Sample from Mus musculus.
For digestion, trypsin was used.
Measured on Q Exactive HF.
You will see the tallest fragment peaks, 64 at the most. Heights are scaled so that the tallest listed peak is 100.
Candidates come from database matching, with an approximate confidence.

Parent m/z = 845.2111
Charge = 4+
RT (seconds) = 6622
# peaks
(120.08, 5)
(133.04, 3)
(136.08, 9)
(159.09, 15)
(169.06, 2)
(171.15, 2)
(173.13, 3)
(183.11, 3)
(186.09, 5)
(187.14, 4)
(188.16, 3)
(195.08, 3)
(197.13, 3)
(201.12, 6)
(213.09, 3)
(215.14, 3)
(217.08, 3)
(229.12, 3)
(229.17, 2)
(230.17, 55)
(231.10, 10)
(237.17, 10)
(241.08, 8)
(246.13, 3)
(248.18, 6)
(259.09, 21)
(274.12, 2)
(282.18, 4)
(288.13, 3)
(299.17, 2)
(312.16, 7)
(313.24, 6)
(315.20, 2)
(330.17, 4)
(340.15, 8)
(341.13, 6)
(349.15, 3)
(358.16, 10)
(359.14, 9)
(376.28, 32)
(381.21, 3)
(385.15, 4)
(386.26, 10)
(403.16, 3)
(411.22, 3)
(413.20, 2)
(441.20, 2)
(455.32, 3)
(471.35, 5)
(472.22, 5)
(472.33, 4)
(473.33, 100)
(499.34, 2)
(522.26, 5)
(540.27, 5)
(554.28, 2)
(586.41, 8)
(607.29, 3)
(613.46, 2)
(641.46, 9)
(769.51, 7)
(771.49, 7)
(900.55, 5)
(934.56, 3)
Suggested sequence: EEVVTIDTWMQGLLK(tmt)PTC(cam)LYGQLPK(tmt)
Confidence in the match: very likely, 90%
Modifications: a TMT 6/10/11-plex tag on K15, carbamidomethylation on C18 and a TMT 6/10/11-plex tag on K25
Error: -0.8 ppm
Intensity explained: 81%
Cleavages seen: 7 of 24
Observed mass: 3376.815 Da
Fragment matches: imm(C(cam)) at 133.04; imm(Y) at 136.08; imm(W) at 159.09; int. VT-CO at 173.13; int. VT-H2O at 183.11; int. QG at 186.09; int. TI-CO at 187.14; int. TI-H2O at 197.13; int. VT at 201.12; int. TI at 215.14; int. DT at 217.08; int. EV at 229.12; tag ion at 230.17; a2 at 231.10; y2^2+ at 237.17; b2-H2O at 241.08; int. C(cam)L-CO at 246.13; b2 at 259.09; int. C(cam)L at 274.12; int. TW at 288.13; int. QGL at 299.17; a3 at 330.17; b3-H2O at 340.15; int. PTC(cam)-H2O at 341.13; int. YGQ at 349.15; b3 at 358.16; int. PTC(cam) at 359.14; y1 at 376.28; int. DTW-H2O at 385.15; int. DTW at 403.16; y2-H2O at 455.32; int. LK(tmt) at 471.35; int. PTC(cam)L at 472.22; y2 at 473.33; b5-H2O at 540.27; y3 at 586.41; int. GLLK(tmt) at 641.46; y5 at 771.49; y6 at 934.56